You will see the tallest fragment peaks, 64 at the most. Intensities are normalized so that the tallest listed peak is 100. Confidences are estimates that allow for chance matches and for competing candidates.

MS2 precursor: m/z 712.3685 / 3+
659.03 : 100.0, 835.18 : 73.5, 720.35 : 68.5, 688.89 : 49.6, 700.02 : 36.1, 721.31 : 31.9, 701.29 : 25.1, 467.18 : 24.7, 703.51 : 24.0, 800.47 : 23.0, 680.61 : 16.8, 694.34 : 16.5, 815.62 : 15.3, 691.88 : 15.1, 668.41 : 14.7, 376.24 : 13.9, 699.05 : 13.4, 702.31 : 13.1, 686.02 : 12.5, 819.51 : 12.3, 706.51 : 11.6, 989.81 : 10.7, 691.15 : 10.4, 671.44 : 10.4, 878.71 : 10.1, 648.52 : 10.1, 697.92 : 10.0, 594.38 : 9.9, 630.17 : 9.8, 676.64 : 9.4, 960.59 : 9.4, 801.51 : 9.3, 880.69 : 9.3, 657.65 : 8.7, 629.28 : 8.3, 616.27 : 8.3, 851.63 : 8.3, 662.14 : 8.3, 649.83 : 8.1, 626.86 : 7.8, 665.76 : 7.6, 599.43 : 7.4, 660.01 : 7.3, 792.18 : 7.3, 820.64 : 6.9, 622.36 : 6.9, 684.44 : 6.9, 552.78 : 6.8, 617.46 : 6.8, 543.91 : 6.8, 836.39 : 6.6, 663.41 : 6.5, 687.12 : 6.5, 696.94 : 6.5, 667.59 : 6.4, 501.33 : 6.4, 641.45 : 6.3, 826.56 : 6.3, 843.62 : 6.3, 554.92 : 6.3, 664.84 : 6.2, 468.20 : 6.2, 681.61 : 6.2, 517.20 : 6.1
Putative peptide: (+229.16)-EGATLVC(+57.02)GGNQVPRPGFF (moderate, 65%); else none of these (very weak, 35%)
Observed mass: 2134.084 Da
What each peak is: 659.03 -> b11^2+, 835.18 -> b14^2+, 720.35 -> y6, 721.31 -> y6 M+1, 701.29 -> b5, 467.18 -> y4, 800.47 -> b6, 668.41 -> y12^2+, 819.51 -> y7, 706.51 -> precursor-H2O^3+, 960.59 -> b7, 801.51 -> b6 M+1, 649.83 -> b11-H2O^2+, 820.64 -> y7 M+1, 468.20 -> y4 M+1

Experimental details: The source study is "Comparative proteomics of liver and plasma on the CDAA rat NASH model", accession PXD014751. Sample organism: Rattus norvegicus. Experimental condition: strain: Han Wistar (RjHan:WI); time: 12 weeks on diet; diet: CDAA and CSAA animals mixed in one TMT plex. The proteins were cleaved with trypsin. Spectra were acquired by CID fragmentation; the instrument was Orbitrap Fusion Lumos. Fragment m/z values are accurate only to about 0.5.